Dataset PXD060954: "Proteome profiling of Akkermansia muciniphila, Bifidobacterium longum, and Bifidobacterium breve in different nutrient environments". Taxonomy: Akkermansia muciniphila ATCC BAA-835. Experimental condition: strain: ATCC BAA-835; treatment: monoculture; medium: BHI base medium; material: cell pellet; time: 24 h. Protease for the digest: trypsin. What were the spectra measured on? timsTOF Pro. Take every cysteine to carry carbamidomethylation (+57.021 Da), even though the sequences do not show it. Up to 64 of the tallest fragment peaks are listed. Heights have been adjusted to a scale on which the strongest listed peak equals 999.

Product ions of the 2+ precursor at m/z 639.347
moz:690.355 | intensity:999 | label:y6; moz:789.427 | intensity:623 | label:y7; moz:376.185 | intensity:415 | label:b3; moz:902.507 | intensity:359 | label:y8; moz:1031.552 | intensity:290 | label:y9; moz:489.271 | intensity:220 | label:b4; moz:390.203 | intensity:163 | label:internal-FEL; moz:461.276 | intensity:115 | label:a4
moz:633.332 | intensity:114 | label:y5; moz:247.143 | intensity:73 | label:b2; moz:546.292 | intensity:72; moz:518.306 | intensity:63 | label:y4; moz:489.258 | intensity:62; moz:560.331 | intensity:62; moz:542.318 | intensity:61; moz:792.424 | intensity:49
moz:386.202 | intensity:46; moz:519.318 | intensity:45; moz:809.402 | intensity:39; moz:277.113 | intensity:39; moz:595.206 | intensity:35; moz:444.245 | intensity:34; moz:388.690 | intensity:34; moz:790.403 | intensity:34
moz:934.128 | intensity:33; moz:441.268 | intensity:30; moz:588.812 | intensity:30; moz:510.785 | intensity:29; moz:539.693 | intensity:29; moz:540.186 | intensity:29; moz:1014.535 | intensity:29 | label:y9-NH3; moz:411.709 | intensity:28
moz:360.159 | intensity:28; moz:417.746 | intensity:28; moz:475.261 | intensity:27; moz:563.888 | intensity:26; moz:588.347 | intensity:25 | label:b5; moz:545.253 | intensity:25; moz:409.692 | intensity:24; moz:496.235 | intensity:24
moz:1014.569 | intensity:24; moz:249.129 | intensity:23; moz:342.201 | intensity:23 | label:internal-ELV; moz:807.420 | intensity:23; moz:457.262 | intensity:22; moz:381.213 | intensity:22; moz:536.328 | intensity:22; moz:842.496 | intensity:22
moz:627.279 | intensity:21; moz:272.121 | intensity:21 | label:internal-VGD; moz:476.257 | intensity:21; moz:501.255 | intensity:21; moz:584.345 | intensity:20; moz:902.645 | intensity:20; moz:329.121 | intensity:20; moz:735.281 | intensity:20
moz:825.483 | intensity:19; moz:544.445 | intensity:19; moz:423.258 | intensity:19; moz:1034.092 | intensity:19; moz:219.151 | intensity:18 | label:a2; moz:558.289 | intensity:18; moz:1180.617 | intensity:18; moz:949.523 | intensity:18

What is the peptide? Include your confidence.
VFELVGDMVLR (very strong)

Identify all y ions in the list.
y4, y5, y6, y7, y8 and y9.

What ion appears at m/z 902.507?
m/z 902.507 is labelled y8, which refers to the last 8 residues (LVGDMVLR), charge 1+.

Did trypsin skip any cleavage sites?
Count: 0.

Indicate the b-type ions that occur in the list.
b2, b3, b4 and b5.